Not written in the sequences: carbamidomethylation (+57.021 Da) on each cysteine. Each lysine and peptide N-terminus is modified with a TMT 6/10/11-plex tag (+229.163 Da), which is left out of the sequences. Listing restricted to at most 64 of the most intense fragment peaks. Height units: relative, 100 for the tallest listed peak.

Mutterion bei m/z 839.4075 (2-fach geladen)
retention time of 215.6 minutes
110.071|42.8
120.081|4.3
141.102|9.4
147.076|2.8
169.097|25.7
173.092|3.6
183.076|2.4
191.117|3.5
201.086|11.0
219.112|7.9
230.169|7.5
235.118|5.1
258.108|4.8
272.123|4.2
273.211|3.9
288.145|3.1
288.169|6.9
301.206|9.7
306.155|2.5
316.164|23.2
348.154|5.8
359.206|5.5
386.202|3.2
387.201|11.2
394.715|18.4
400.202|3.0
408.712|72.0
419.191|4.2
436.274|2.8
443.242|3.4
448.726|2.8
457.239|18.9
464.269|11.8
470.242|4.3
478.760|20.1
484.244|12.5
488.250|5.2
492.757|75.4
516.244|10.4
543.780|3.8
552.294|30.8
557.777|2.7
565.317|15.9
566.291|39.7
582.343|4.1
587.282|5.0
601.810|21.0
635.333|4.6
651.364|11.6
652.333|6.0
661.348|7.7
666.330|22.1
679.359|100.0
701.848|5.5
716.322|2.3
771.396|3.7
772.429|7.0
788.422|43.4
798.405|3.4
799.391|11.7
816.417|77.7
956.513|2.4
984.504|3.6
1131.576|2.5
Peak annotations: y2 +GA (147.076), b1 +A (301.206), b2 +Y (464.269), b3 +T (565.317), b4 +N (679.359), b5 +H (816.417), b7 +PA (984.504), b7²⁺ (492.757), b8 +F (1131.576), b8²⁺ (566.291), b9²⁺ +A (601.810), b10²⁺ +E (666.330), b11²⁺ +A (701.848), y3-H2O (258.108), b4-H2O (661.348), b5-H2O (798.405), b5-NH3 (799.391), b7-NH3²⁺ (484.244), b8-NH3²⁺ (557.777), a1 (273.211), a2 (436.274), a4 (651.364), a5 (788.422), a7 (956.513), int PA-CO (141.102), int PA (169.097), int AE-CO (173.092), int AE-H2O (183.076), int AF-CO (191.117), int AE (201.086), int AF (219.112), int HP (235.118), int AEA (272.123), int HPA (306.155), int PAF (316.164), int FAE (348.154), int PAFA (387.201), int AFAE (419.191), int PAFAE (516.244), int PAFAEA (587.282), Imm-H (110.071), Imm-F (120.081), intact tag (230.169)
Match: AYTNHPAFAEAEGA, probability 99%
Calculated mass: 1676.7997 Da | Error: +0.4 ppm | Bonds covered: 11 of 13 | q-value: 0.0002 | Source protein: Flagellar radial spoke protein 3 (RSP3, P12759) | Species: Chlamydomonas reinhardtii | Precursor neutral mass: 1676.800 Da | Order not fixed by the main ion series: P6-A7, G13-A14

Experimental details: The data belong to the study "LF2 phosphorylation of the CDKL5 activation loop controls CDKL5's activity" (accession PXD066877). Source organism: Chlamydomonas reinhardtii. The proteins were cleaved with trypsin. The fragments were produced by HCD.